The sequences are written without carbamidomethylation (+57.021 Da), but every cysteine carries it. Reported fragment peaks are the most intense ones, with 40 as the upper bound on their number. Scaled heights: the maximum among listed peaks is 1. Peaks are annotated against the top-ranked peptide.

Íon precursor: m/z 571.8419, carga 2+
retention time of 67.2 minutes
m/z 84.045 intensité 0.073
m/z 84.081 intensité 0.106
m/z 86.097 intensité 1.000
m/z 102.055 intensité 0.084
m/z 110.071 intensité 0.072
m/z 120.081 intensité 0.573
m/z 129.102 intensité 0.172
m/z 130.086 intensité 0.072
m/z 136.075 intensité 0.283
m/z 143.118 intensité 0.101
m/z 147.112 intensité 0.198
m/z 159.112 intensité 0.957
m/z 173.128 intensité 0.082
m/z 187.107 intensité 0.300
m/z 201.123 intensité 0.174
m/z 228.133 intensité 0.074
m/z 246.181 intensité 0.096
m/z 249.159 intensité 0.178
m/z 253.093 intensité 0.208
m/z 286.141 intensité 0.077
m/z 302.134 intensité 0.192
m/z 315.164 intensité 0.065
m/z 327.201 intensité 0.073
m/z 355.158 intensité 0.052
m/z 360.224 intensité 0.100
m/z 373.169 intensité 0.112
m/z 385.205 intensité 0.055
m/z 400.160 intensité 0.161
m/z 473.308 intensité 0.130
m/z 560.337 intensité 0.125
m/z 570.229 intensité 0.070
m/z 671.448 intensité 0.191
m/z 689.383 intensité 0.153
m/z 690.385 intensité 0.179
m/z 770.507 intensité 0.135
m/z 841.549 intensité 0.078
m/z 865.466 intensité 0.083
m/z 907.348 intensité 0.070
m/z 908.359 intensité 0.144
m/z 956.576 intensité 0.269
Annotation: y_1 +K 147.11; y_2 +V 246.18; y_4 +NL 473.31; y_6 +VV 671.45; y_7 +V 770.51; y_8 +A 841.55; y_9 +D 956.58; b_2 +SV 187.11; b_3 +D 302.13; b_4 +A 373.17; y_1-H2O 129.10; y_1-NH3 130.09; b_4-H2O 355.16; a_2 159.11; internal-NL 228.13; internal-VDA 286.14; internal-VNL 327.20; internal-VDAV 385.21; immonium K-NH3 84.08; immonium L/I 86.10
Possible identities:
  SVDAVVVNLVK	almost certain, 99%
Molecular formula: C51H91N13O16
Protein: G domain-containing protein (107980959, A0A7M7J2Y3)
Location: 757-767
Precursor neutral mass: 1141.669 Da
Probably co-isolated: DHFSTFGDIESINVK, charge 3, m/z 570.28; its peaks: b_2 253.09; y_3 360.22; b_3 400.16; y_5 560.34; y_6 689.38

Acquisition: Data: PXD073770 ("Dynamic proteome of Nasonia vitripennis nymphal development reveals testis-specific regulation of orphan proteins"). The sample under study is from Nasonia vitripennis. Proteins were cut into peptides with trypsin. The experiment used Q Exactive HF as its mass spectrometer.